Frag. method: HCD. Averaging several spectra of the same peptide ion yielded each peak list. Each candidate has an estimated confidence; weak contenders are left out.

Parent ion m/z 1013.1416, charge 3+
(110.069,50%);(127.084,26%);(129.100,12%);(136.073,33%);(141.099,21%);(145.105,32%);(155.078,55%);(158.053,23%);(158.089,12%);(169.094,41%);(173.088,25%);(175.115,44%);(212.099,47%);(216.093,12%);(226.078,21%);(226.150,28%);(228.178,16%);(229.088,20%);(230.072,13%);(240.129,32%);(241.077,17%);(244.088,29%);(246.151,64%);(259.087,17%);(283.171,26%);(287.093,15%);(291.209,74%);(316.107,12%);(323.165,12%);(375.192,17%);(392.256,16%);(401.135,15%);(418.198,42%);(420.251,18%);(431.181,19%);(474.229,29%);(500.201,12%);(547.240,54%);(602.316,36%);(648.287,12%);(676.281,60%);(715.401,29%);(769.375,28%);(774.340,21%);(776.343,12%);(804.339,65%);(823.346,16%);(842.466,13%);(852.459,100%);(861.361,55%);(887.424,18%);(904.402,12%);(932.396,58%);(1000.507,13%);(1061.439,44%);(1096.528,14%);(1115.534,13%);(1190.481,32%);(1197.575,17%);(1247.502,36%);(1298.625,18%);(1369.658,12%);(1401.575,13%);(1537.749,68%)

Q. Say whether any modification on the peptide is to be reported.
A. Yes. To report: an iTRAQ 4-plex tag on the N-terminus.

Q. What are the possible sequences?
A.
* [iTRAQ4plex]-SGEEEQGAEEGPGVPAATTEDHIQVEAR (very high, 99%)

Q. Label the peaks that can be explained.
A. imm(H) = 110.07, GP-28 internal = 127.08, PA-28 internal = 141.10, cleaved tag = 145.11, GP internal = 155.08, y1-17 = 158.09, PA internal = 169.09, AT internal = 173.09, y1 = 175.12, GPG internal = 212.10, PAA internal = 240.13, EE-18 internal = 241.08, y2 = 246.15, EE internal = 259.09, GEE internal = 316.11, y3 = 375.19, b3 = 418.20, b4 = 547.24, y5 = 602.32, a5 = 648.29, b5 = 676.28, y6 = 715.40, y14^2 = 769.38, a6 = 776.34, b6 = 804.34, y7 = 852.46, b7 = 861.36, y17-17^2 = 887.42, a8 = 904.40, b8 = 932.40, b9 = 1061.44, y9 = 1096.53, b10 = 1190.48, y10 = 1197.58, b11 = 1247.50, y11 = 1298.63, y12 = 1369.66, b13 = 1401.58, y14 = 1537.75